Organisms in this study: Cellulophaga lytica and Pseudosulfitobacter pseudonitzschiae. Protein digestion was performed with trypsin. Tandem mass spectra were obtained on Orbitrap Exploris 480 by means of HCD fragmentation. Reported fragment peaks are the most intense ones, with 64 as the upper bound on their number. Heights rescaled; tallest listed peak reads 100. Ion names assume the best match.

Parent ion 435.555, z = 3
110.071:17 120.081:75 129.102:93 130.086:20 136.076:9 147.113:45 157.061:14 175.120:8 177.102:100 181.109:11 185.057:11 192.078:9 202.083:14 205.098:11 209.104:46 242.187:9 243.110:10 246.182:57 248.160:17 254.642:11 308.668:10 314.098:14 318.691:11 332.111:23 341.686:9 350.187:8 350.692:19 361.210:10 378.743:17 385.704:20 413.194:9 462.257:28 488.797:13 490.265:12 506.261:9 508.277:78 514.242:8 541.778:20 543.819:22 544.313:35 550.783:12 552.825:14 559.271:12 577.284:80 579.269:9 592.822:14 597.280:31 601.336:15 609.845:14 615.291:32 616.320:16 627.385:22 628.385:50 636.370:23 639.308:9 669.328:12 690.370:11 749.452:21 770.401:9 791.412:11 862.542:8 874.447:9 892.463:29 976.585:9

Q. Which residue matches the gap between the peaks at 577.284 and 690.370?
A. The gap amounts to 113.086; the matching residue is leucine or isoleucine (L/I) at residue mass 113.084.

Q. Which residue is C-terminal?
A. Lysine, symbol K.

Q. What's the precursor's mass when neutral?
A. 1303.643 Da. Working: subtract the proton mass 1.00728 from the m/z, then multiply by 3.

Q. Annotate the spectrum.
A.
* 147.11 = y1
* 246.18 = y2
* 361.21 = y3
* 181.11 = y3^2
* 462.26 = y4
* 577.28 = y5
* 690.37 = y6
* 791.41 = y7
* 892.46 = y8
* 550.78 = y10^2
* 205.10 = b2
* 413.19 = b4
* 514.24 = b5
* 615.29 = b6
* 129.10 = y1-H2O
* 130.09 = y1-NH3
* 559.27 = y5-H2O
* 874.45 = y8-H2O
* 506.26 = y9-H2O^2
* 541.78 = y10-H2O^2
* 597.28 = b6-H2O
* 177.10 = a2
* 209.10 = int AH
* 314.10 = int DTD-H2O
* 332.11 = int DTD
* 110.07 = H immonium
* 120.08 = F immonium

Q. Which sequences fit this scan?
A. GFAHTTIDTDVK (secure, 99%)
Probable second peptide in the scan: SNQNLLKPYTK, charge 3, m/z 435.91; its peaks: b2 202.08, y2 248.16, y4 508.28, y5 636.37, y6 749.45, y7 862.54, y8 976.59